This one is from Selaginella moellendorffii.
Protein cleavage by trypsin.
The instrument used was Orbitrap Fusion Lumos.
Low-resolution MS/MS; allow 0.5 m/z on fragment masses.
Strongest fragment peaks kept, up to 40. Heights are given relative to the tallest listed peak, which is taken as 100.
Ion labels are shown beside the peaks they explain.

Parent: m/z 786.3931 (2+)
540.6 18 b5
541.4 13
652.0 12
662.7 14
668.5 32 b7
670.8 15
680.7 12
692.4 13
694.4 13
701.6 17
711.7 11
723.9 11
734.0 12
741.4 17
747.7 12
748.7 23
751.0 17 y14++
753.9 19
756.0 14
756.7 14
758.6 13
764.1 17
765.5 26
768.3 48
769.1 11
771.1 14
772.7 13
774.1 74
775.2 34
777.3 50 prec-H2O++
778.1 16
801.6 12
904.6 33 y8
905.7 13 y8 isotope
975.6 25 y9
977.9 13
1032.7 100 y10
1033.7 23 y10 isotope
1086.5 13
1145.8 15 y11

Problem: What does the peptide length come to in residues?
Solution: The peptide has 15 residues.

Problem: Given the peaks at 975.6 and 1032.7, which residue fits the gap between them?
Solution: A difference of 57.1 is observed; it matches glycine (G), residue mass 57.0.

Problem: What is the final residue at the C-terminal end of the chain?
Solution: Lysine, written K.

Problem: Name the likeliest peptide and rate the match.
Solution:
  ALLELGADPDVEDSK [0.99]

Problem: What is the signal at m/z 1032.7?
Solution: That's y10 at m/z 1032.7, in other words the last 10 residues (GADPDVEDSK), charge 1+.

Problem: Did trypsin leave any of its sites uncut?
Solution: Count: 0.

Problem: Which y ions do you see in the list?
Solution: y8, y9, y10, y11 and y14.